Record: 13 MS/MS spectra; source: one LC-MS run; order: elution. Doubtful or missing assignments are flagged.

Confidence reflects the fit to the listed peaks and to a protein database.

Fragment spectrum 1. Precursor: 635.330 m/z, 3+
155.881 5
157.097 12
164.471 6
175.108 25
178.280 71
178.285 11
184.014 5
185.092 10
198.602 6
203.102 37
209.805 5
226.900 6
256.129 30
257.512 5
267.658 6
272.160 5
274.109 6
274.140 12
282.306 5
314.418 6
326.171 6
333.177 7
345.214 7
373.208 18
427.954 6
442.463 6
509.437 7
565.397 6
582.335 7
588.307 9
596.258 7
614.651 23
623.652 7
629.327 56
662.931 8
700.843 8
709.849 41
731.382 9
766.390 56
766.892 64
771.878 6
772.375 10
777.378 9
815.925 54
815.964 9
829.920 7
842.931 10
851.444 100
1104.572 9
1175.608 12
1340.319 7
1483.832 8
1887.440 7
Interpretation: TTAVLNEAGTHYVLTGEK (high)
Chemical formula: C83H134N22O29
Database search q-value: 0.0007
Protein match: Probable acyl-CoA dehydrogenase (fadE, O32176)
Organism: Bacillus subtilis
Measured neutral mass: 1902.968 Da
Order taken from the database: N6-E7, G9-T15, G16-K18
Fragment annotation: 851.444: y16^2+ | 766.892: y14^2+ M+1 | 629.327: parent-18^3+ | 766.390: y14^2+ | 815.925: y15^2+ | 709.849: y13^2+ | 203.102: b2 | 256.129: b3-18 | 175.108: a2 | 373.208: b4 | 1175.608: y11 | 274.140: b3 | 842.931: y16-17^2+ | 185.092: b2-18 | 1104.572: y10 | 588.307: y11^2+ | 700.843: y13-18^2+ | 345.214: a4 | 333.177: y3 | 272.160: int(TAV)

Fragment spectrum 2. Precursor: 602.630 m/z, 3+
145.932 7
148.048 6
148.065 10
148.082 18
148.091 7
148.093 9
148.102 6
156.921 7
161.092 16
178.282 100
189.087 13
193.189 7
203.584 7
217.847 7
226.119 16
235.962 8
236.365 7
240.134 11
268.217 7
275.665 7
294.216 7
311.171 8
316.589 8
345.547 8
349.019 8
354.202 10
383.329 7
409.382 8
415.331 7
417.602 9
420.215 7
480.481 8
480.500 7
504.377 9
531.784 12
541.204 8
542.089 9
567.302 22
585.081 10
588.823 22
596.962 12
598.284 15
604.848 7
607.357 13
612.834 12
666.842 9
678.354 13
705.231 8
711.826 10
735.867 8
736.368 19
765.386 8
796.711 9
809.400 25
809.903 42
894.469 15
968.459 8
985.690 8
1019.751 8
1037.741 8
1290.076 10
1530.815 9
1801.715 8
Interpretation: TSFDMIDGEVVQTVHK (high)
Chemical formula: C78H124N20O27S
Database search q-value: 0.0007
Protein match: Surfactin synthase subunit 2 (srfAB, Q04747)
Organism: Bacillus subtilis
Measured neutral mass: 1804.868 Da
Order taken from the database: T1-S2, I6-K16
Fragment annotation: 809.903: y14^2+ M+1 | 809.400: y14^2+ | 161.092: a2 | 678.354: y12^2+ | 189.087: b2 | 612.834: y11^2+ | 735.867: y13^2+

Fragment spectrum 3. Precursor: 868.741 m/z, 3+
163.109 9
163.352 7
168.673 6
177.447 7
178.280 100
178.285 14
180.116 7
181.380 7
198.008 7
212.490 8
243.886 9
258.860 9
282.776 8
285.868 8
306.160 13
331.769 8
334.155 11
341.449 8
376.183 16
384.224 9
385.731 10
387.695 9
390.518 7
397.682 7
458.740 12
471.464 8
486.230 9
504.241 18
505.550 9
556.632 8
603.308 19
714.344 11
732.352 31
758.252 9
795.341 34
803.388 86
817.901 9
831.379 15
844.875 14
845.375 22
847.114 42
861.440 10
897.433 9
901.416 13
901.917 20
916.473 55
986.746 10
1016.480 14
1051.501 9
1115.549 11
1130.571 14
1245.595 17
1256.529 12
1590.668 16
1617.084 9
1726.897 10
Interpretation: WFVKPNDEVDEDDVLAEVQNDK (very high)
Chemical formula: C114H170N28O42
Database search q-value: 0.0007
Protein match: Dihydrolipoyllysine-residue acetyltransferase component of pyruvate dehydrogenase complex (pdhC, P21883)
Organism: Bacillus subtilis
Measured neutral mass: 2603.201 Da
Order taken from the database: W1-F2, V3-E8, D10-E11, N20-K22
Fragment annotation: 803.388: y7 | 916.473: y8 | 795.341: b13^2+ | 732.352: y6 | 845.375: b14^2+ M+1 | 901.917: b15^2+ M+1 | 603.308: y5 | 504.241: y4 | 1245.595: y11 | 376.183: y3 | 844.875: b14^2+ | 1016.480: b8 | 1130.571: y10 | 901.416: b15^2+ | 306.160: a2 | 458.740: y8^2+ | 1115.549: b9 | 714.344: y6-18 | 334.155: b2 | 486.230: y4-18

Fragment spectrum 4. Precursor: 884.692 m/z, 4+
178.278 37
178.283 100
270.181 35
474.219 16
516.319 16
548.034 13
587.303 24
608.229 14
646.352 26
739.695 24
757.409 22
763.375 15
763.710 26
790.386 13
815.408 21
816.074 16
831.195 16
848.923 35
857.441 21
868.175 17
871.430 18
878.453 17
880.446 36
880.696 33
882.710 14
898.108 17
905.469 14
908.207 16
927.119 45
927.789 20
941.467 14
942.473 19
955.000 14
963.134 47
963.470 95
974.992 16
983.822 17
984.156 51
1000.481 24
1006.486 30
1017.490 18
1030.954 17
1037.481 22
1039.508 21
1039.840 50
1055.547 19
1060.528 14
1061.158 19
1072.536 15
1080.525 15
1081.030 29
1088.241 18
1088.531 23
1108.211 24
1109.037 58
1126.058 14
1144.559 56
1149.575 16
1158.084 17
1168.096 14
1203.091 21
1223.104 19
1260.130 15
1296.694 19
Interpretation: LTGSDIGISFTGVAGPDAQEGHEPGHVFIGISANGK (high)
Chemical formula: C155H239N43O52
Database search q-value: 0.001
Protein match: Putative competence-damage inducible protein (cinA, P46323)
Organism: Bacillus subtilis
Measured neutral mass: 3534.739 Da
Order taken from the database: L1-D5, G7-I8, F10-T11, P16-E23, P24-I29, G30-K36
Fragment annotation: 1109.037: y22^2+ | 1144.559: y23^2+ | 984.156: y30^3+ M+1 | 927.119: y28^3+ | 1081.030: y21^2+ M+1 | 646.352: y7 | 763.710: y23^3+ M+1 | 739.695: y22^3+ | 587.303: b6 | 757.409: b8 | 815.408: y25^3+ | 1296.694: y13 | 983.822: y30^3+ | 898.108: y27^3+ | 474.219: b5 | 1149.575: b12 | 1080.525: y21^2+ | 763.375: y23^3+

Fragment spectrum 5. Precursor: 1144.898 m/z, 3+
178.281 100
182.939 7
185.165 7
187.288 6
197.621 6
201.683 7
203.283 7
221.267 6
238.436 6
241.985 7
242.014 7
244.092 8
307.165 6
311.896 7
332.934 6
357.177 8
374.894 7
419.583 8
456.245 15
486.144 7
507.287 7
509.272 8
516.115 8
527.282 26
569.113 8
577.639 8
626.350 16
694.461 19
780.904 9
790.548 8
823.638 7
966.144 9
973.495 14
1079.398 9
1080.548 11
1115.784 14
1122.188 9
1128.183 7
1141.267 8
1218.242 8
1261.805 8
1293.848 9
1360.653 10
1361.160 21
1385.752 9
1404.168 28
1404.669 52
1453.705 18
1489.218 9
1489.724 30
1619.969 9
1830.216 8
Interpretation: AGDLVAVSGM[+15.9949]EDINVGETVC[+71.0371]PVDHQDPLPVLR (high)
Protein match: Large ribosomal subunit assembly factor BipA (bipA, O07631)
Organism: Bacillus subtilis
Measured neutral mass: 3431.672 Da
Fragment annotation: 1404.669: y25^2+ M+1 | 1489.724: y27^2+ M+1 | 1404.168: y25^2+ | 527.282: b6 | 1361.160: y24^2+ M+1 | 694.461: y6 | 1453.705: y26^2+ | 626.350: b7 | 456.245: b5 | 973.495: y17^2+ | 1360.653: y24^2+ | 1489.218: y27^2+ | 1385.752: y12 | 357.177: b4 | 244.092: b3 | 509.272: b6-18

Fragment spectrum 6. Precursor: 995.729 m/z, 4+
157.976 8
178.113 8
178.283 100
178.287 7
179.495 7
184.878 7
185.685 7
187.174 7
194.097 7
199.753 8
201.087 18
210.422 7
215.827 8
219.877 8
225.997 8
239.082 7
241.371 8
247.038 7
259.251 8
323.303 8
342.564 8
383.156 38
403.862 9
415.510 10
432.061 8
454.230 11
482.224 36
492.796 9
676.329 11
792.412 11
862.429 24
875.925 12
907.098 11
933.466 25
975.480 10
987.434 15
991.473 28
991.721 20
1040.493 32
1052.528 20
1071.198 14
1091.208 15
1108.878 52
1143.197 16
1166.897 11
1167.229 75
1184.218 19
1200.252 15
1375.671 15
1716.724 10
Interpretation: [-17.0265]-QAAEVC[+71.0371]GGGGGGRPDMAQAGGKQPEKLEEALASVEDWVK (low)
Measured neutral mass: 3978.887 Da
Fragment annotation: 1108.878: y33^3+ | 383.156: b4 | 482.224: b5 | 991.473: parent-17^4+ | 933.466: y8 | 862.429: y7 | 991.721: parent-17^4+ M+1 | 1375.671: y12 | 454.230: a5 | 1166.897: y34^3+ | 676.329: y5

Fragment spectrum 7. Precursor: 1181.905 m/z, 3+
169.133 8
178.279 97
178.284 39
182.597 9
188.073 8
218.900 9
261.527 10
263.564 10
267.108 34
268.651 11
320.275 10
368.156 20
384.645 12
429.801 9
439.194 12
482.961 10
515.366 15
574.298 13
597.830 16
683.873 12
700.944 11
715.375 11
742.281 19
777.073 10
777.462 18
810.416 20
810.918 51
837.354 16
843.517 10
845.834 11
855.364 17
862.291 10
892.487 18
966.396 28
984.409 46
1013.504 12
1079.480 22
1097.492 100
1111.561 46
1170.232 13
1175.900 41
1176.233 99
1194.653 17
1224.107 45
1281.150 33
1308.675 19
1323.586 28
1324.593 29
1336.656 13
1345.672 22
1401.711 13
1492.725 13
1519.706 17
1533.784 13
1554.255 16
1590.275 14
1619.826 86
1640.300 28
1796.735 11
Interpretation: EHTAC[+71.0371]EIELPEPVSNGFPDVDTSIDFDVLRK (high)
Protein match: 2-oxoglutarate dehydrogenase E1 component (odhA, P23129)
Organism: Bacillus subtilis
Measured neutral mass: 3542.693 Da
Fragment annotation: 1097.492: b9 | 1176.233: parent-17^3+ | 1619.826: y14 | 984.409: b8 | 1224.107: y22^2+ | 1175.900: parent-18^3+ | 267.108: b2 | 1324.593: b11 M+1 | 966.396: b8-18 | 1323.586: b11 | 1079.480: b9-18 | 810.416: y14^2+ | 368.156: b3 | 1308.675: y11 | 742.281: b6 | 892.487: y7 | 777.462: y6 | 855.364: b7 | 1519.706: b13 | 837.354: b7-18 | 515.366: y4 | 1336.656: y24-17^2+ | 1401.711: y25^2+ | 439.194: b4

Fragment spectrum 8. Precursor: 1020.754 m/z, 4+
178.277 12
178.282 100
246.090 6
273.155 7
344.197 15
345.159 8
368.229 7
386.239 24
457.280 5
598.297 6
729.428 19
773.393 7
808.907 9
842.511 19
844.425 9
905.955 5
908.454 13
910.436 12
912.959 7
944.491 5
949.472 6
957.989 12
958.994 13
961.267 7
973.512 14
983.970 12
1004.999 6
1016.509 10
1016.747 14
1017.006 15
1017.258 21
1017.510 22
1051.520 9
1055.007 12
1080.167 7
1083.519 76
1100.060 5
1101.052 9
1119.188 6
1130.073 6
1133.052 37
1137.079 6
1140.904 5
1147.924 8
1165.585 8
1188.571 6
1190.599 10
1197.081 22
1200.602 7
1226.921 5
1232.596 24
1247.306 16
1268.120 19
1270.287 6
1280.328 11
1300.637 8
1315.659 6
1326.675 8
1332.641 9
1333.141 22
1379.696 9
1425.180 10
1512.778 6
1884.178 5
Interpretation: SGKIPFVISC[+71.0371]QGQEAAQVGAAFALDREM[+15.9949]DYVLPYYR (high)
Protein match: 2-oxoisovalerate dehydrogenase subunit alpha (bfmBAA, P37940)
Organism: Bacillus subtilis
Measured neutral mass: 4078.987 Da
Fragment annotation: 1083.519: y18^2+ | 1133.052: y19^2+ | 1232.596: y21^2+ | 386.239: b4 | 1197.081: y20^2+ | 1333.141: y23^2+ M+1 | 729.428: b7 | 1268.120: y22^2+ | 842.511: b8 | 344.197: int(PFV) | 973.512: y7 | 908.454: b17^2+ | 983.970: y15^2+ | 910.436: y14^2+ | 957.989: b18^2+ | 1055.007: y17^2+ | 1425.180: y25^2+ | 1101.052: y19-64^2+ | 1051.520: y18-64^2+ | 1332.641: y23^2+ | 808.907: b15^2+ | 844.425: b16^2+ | 1300.637: y23-64^2+ | 273.155: b3 | 1080.167: y28^3+ | 1200.602: y21-64^2+ | 368.229: b4-18 | 773.393: b14^2+ | 1188.571: y20-17^2+ | 598.297: y4 | 949.472: b18-17^2+ | 457.280: int(IPFV)

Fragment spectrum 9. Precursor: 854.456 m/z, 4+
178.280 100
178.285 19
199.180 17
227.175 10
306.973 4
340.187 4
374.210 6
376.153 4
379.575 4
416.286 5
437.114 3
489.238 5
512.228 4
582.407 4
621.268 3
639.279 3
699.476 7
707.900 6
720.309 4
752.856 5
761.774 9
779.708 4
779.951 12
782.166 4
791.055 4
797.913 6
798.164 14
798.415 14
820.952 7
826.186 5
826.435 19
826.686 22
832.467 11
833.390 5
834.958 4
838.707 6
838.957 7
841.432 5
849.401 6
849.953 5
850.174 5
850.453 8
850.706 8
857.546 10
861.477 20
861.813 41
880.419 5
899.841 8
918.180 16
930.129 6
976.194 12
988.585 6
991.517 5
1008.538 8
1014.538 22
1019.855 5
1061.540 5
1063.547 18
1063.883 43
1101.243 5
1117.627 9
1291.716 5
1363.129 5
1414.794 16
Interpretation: ILM[+15.9949]DC[+71.0371]GISPDDRVGVLTKPSLEMSAAVLGVLK (high)
Measured neutral mass: 3413.795 Da
Fragment annotation: 1063.883: y30^3+ M+1 | 861.813: y25^3+ M+1 | 1014.538: y29^3+ | 826.686: y31^4+ M+2 | 861.477: y25^3+ | 826.435: y31^4+ M+1 | 1063.547: y30^3+ | 199.180: a2 | 918.180: y27^3+ | 1414.794: y14 | 798.164: y30^4+ M+1 | 798.415: y30^4+ M+2 | 976.194: y28^3+ | 832.467: y24^3+ | 857.546: y9 | 227.175: b2 | 1117.627: y11 | 761.774: y22^3+ | 699.476: y7 | 988.585: y10 | 797.913: y30^4+ | 707.900: y14^2+ | 374.210: b3 | 416.286: y4 | 1101.243: y31^3+ | 826.186: y31^4+ | 833.390: b7 | 489.238: b4 | 1291.716: y25^2+ | 849.953: parent-18^4+ | 720.309: b6 | 376.153: int(LM[+15.9949]D) | 437.114: int(M[+15.9949]DC[+71.0371])

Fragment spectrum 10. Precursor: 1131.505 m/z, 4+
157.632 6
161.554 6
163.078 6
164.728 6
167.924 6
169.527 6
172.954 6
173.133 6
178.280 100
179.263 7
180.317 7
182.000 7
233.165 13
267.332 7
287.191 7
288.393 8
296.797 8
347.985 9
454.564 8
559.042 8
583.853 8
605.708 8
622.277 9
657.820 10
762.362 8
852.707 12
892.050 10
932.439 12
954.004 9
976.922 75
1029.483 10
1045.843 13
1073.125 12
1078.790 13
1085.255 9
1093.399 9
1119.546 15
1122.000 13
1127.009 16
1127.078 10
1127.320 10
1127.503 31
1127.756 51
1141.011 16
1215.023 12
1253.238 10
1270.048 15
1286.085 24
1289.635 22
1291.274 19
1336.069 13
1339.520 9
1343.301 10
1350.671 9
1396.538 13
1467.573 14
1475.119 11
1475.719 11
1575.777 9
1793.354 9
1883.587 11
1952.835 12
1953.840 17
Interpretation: IFPAVHYSM[+15.9949]GGLWVDYDQM[+15.9949]TNIPGLFAAGEC[+71.0371]DYSMHGGNR (high)
Protein match: Succinate dehydrogenase flavoprotein subunit (sdhA, P08065)
Organism: Bacillus subtilis
Measured neutral mass: 4521.991 Da
Fragment annotation: 976.922: y18^2+ | 1286.085: b22^2+ | 1289.635: b12 | 1953.840: y18 M+1 | 1127.009: parent-18^4+ | 1141.011: y21^2+ | 1270.048: y23-17^2+ | 1467.573: y13 | 1396.538: y12 | 1336.069: y24^2+ | 1078.790: y28^3+ | 1122.000: b19^2+ | 233.165: a2 | 852.707: y23^3+ | 1952.835: y18 | 1475.119: y26^2+ | 1475.719: b13 | 1339.520: y11

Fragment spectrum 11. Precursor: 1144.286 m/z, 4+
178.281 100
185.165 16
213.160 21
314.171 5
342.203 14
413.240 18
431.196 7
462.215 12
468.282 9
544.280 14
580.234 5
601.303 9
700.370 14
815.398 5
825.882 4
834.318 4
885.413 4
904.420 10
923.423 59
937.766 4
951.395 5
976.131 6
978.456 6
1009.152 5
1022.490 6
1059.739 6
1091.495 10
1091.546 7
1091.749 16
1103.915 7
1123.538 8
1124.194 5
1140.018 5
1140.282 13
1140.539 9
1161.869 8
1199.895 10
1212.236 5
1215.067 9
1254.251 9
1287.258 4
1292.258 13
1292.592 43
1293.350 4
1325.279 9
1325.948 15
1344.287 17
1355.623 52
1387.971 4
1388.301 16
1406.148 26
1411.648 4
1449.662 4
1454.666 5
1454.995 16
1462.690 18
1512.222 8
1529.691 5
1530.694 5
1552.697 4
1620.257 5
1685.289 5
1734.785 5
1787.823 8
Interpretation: VLEAMGVDYIDESEVLTPADEEFHLNKNEYTVPFVC[+71.0371]GC[+71.0371]R (high)
Protein match: Pyridoxal 5'-phosphate synthase subunit PdxS (pdxS, P37527)
Organism: Bacillus subtilis
Measured neutral mass: 4573.115 Da
Fragment annotation: 923.423: y7 | 1355.623: y22^2+ | 1292.592: y32^3+ M+1 | 1406.148: y23^2+ | 213.160: b2 | 1462.690: y24^2+ | 413.240: b4 | 1344.287: y34^3+ | 185.165: a2 | 1454.995: y37^3+ M+1 | 1388.301: y35^3+ M+1 | 700.370: b7 | 544.280: b5 | 342.203: b3 | 1292.258: y32^3+ | 462.215: y7^2+ | 601.303: b6 | 1140.539: y18-18^2+ | 1325.279: y33^3+ | 1161.869: y29^3+ | 1123.538: y9 | 1512.222: y25^2+ | 1091.546: b10 | 978.456: b9 | 1022.490: y8 | 1530.694: y12 M+1 | 314.171: int(LEA) | 1454.666: y37^3+ | 1620.257: y27^2+ | 815.398: b8 | 580.234: y4 | 1529.691: y12 | 1411.648: y36^3+ | 1387.971: y35^3+ | 937.766: y23^3+

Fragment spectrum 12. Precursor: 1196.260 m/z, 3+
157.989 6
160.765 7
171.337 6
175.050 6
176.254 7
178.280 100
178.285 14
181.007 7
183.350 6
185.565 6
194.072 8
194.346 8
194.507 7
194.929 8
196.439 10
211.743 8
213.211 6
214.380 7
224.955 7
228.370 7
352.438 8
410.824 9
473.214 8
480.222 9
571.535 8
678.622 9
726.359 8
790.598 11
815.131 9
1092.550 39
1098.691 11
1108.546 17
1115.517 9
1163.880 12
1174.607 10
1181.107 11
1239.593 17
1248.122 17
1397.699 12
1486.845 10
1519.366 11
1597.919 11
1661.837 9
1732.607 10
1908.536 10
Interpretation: AARPMMTEGGSIVTLTYLGGELVM(ox)PNYNVMGVAK (low); else AARPMMTEGGSIVTLTYLGGELVMPNYNVM(ox)GVAK (very low)
The fragments leave the site open.
Measured neutral mass: 3585.758 Da
Fragment annotation for the leading candidate: 1092.550: y10 | 1248.122: b24^2+ | 1239.593: y11 | 1174.607: b23^2+ | 726.359: y13^2+ | 473.214: b9^2+

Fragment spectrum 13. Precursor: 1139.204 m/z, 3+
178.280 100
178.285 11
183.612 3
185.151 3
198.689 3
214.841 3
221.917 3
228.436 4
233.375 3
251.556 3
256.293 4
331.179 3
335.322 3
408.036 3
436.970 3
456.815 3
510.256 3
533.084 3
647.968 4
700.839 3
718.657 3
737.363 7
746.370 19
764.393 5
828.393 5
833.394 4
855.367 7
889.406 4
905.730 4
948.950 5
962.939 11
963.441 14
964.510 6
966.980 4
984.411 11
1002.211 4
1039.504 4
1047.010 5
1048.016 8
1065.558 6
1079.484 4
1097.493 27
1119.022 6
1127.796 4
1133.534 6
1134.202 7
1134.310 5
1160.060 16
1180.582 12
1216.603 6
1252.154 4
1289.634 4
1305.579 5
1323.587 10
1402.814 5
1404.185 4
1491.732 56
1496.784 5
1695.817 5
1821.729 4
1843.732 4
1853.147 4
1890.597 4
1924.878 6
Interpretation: EHTAC[+71.0371]EIELPEPVSNGFPDVDTSIDFDVLR (high)
Protein match: 2-oxoglutarate dehydrogenase E1 component (odhA, P23129)
Organism: Bacillus subtilis
Measured neutral mass: 3414.590 Da
Fragment annotation: 1491.732: y13 | 1097.493: b9 | 746.370: y13^2+ | 1160.060: y21^2+ | 963.441: b17^2+ M+1 | 1180.582: y10 | 984.411: b8 | 962.939: b17^2+ | 1323.587: b11 | 855.367: b7 | 737.363: y13-18^2+ | 1065.558: y9 | 964.510: y8 | 1216.603: y22^2+ | 1924.878: b17 | 1133.534: parent-17^3+ | 948.950: y17^2+ | 1305.579: b11-18 | 764.393: y6 | 1047.010: y19^2+ | 1695.817: y15 | 889.406: b16^2+ | 1079.484: b9-18 | 510.256: int(PEPVS)

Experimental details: Sample organism: Bacillus subtilis subsp. subtilis str. 168. In-cell crosslinking mass spectrometry with the cleavable crosslinker DSSO was used to map protein-protein interactions in Bacillus subtilis. For this dataset the soluble proteome of crosslinked cells was separated by protein size exclusion chromatography into pools, each digested, with crosslinked peptides enriched and fractionated by cation exchange and peptide size exclusion chromatography before LC-MS; results were used to validate AlphaFold-Multimer models. The sample: strain: 168; material: cells, soluble proteome; treatment: in-cell crosslinking with DSSO; extract: crosslinked peptides enriched by cation exchange and size exclusion chromatography. The protein sample was treated with trypsin for digestion. Acquisition was done on Orbitrap Fusion Lumos.